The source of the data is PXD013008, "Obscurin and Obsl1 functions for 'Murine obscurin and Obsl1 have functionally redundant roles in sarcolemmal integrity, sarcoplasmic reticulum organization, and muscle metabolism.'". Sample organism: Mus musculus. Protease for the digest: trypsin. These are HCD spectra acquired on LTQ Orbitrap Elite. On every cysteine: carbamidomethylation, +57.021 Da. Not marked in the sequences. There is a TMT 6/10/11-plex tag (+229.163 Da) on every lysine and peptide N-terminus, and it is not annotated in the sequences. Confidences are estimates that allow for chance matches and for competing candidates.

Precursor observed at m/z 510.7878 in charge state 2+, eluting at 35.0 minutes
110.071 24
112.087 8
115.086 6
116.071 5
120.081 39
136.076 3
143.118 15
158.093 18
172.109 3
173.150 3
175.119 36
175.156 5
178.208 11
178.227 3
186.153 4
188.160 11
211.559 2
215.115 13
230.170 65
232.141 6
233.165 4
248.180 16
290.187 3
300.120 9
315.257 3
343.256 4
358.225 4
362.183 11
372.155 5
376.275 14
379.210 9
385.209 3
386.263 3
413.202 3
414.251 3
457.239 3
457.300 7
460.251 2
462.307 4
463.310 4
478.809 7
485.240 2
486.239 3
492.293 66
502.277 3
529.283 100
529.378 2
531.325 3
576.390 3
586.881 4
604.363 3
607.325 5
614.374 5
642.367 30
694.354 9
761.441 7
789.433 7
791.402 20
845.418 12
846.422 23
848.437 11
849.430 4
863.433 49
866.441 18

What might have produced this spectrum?
PSDIFGR
Reliability: 0.99

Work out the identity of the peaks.
y1 175.119, y2 232.141, y3 379.210, y4 492.293, y5 607.325, y6 694.354, b2 414.251, b3 529.283, b4 642.367, b5 789.433, y1-NH3 158.093, y2-NH3 215.115, y3-NH3 362.183, a2 386.263, a4 614.374, a5 761.441, parent-NH3(2+) 502.277, imm. R-NH3 112.087, imm. F 120.081, whole tag 230.170